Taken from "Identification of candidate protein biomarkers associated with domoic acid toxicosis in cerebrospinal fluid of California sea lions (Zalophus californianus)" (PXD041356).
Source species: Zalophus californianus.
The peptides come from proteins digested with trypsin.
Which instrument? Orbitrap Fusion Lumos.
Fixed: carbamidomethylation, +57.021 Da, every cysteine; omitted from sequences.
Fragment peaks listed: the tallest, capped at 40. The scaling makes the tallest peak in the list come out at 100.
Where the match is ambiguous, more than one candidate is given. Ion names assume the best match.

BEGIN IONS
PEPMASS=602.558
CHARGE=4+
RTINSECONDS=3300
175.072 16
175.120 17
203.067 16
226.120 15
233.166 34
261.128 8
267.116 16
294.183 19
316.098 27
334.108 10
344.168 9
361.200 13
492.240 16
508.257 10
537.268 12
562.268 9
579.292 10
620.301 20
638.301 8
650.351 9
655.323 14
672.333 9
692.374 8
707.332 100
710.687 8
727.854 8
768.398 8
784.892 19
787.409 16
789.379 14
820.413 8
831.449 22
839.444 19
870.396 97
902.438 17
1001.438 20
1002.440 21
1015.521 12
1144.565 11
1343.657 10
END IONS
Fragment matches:
a2: 233.166
y2: 294.183
y8²⁺: 508.257
y4: 537.268
b5-NH3: 638.301
y5: 650.351
b5: 655.323
y11²⁺: 672.333
y12-NH3²⁺: 727.854
b6: 768.398
y13²⁺: 784.892
y6: 787.409
y14²⁺: 820.413
b7: 839.444
y7: 902.438
y8: 1015.521
y9: 1144.565
y11: 1343.657
First choice: FLQEHLAPQAQEIDHINEFK
Confidence in the match: 99%
Modified residues: none; Chemical formula: C109H163N29O33; Share of listed intensity explained: 33%; Bonds covered: 11 of 19; Protein match: Isovaleryl-CoA dehydrogenase, mitochondrial (IVD, A0A6J2B972); Species: Zalophus californianus; Observed mass: 2406.203 Da; Stretches of unproven order: F1-H5, P8-Q9, A10-Q11, N17-E18, F19-K20